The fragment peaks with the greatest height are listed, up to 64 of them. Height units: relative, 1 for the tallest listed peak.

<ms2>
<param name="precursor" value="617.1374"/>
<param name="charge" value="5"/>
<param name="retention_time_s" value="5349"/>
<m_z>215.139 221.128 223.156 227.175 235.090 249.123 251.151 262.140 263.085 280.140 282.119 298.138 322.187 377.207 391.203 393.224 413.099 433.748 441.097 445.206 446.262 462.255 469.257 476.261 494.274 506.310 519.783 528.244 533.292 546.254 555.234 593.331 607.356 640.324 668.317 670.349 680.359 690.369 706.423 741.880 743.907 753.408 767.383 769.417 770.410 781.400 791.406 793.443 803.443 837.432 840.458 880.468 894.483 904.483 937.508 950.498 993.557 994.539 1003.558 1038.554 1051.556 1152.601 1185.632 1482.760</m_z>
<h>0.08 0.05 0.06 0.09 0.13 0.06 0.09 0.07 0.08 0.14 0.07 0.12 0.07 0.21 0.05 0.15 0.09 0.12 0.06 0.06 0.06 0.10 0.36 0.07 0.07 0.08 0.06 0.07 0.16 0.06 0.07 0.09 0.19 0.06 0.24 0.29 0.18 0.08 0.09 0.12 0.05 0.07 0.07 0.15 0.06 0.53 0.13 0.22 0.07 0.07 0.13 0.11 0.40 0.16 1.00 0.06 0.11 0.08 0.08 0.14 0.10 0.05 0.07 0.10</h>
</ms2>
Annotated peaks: y2+ (262.140) | y4+ (462.255) | y5+ (533.292) | y6+ (670.349) | y7+ (769.417) | y8+ (840.458) | y9+ (937.508) | y9++ (469.257) | y10+ (1038.554) | y10++ (519.783) | y11+ (1185.632) | y14+ (1482.760) | y14++ (741.880) | y19++ (994.539) | y25+++ (904.483) | b5+ (668.317) | b6+ (781.400) | b6++ (391.203) | b7+ (894.483) | b8+ (993.557) | b13++ (743.907) | a5+ (640.324) | a6+ (753.408) | int. TL (215.139) | int. FT-CO (221.128) | int. HL-CO (223.156) | int. LL (227.175) | int. FT (249.123) | int. HL (251.151) | int. AAH (280.140) | int. PAE (298.138) | int. AHL (322.187) | int. LAAH (393.224) | int. PAEF (445.206) | int. PAVHA (476.261) | int. PAEFT (546.254)
Candidate sequences: {"[Carbamidomethyl]-LLSHC[Carbamidomethyl]LLVTLAAHLPAEFTPAVHASLDK": 0.35, "LLSH[Carbamidomethyl]C[Carbamidomethyl]LLVTLAAHLPAEFTPAVHASLDK": 0.35}
The doubt is over which residue is modified.
Neutral mass: 3080.651 Da

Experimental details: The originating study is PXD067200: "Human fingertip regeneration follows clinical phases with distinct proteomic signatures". Origin (species): Homo sapiens. Sample details: material: wound fluid; clinical group: fingertip amputation wound; treatment: silicone finger cap. Digested with trypsin. Spectra were acquired on Q Exactive HF.